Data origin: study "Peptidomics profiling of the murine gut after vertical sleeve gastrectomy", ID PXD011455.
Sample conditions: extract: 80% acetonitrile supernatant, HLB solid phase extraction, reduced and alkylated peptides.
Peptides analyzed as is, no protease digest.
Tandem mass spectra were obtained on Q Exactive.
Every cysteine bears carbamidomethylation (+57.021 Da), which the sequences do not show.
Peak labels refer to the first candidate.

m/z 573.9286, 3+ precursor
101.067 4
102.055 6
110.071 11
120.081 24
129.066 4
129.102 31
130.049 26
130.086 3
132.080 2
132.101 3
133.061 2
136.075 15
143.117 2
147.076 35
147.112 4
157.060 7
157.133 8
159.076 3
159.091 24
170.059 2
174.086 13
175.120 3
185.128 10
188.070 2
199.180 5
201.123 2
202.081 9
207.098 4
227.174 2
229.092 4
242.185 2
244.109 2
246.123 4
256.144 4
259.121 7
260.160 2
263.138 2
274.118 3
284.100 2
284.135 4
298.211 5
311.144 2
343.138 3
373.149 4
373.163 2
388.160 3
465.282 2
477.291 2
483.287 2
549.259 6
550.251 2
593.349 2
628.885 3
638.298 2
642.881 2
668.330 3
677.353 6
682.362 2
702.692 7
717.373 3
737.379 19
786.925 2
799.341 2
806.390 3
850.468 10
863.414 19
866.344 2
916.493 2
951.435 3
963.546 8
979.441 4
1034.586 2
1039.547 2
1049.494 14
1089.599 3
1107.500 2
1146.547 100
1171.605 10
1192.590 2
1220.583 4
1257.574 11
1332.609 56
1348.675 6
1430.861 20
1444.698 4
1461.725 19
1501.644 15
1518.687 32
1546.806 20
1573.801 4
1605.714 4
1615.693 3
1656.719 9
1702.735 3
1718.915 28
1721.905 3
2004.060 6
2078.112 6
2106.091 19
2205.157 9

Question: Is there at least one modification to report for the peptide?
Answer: No.

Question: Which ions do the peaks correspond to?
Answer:
mz,ion
102.055,imm(E)
159.091,imm(W)
174.086,a(2)
175.120,y(1)
202.081,b(2)
373.149,WGE internal
388.160,b(3)
549.259,y(4)
638.298,y(10)^2
677.353,y(5)
806.390,y(6)
863.414,y(7)
1049.494,y(8)
1146.547,y(9)
1257.574,y(10)-H2O
1332.609,y(11)
1518.687,y(12)
1605.714,y(13)

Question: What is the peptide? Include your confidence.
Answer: NSWGEPWGEKGWMR
Confidence in the match: 99%

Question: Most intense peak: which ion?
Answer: The identity of the m/z 1146.547 peak is y(9): the last 9 residues (PWGEKGWMR), charge 1+.

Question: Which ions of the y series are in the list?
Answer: y1, y4, y5, y6, y7, y8, y9, y10, y11, y12 and y13.